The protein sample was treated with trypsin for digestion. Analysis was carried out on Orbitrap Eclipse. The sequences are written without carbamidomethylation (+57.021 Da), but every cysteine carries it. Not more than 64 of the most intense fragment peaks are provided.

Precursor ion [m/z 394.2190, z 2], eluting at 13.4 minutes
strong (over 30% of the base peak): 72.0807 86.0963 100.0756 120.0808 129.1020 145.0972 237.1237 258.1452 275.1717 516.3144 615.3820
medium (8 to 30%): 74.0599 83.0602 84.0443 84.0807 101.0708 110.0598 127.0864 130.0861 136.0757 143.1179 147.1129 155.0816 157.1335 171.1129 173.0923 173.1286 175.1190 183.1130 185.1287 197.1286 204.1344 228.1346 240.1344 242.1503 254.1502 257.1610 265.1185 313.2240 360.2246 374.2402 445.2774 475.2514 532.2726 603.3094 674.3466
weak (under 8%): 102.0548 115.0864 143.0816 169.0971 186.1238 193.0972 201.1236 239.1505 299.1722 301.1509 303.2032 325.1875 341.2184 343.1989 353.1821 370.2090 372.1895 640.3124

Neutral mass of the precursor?
The m/z less the proton mass (1.00728), all multiplied by 2, is 786.423 Da.

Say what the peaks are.
147.1129,y1
204.1344,y2
303.2032,y3
360.2246,y4
475.2514,y5
532.2726,y6
603.3094,y7
674.3466,y8
185.1287,b2
129.1020,y1-H2O
130.0861,y1-NH3
186.1238,y2-H2O
343.1989,y4-NH3
157.1335,a2
72.0807,V immonium
84.0807,K-NH3 immonium
86.0963,L/I immonium

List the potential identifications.
1. IAAGN[Deamidated]GVGK: 99%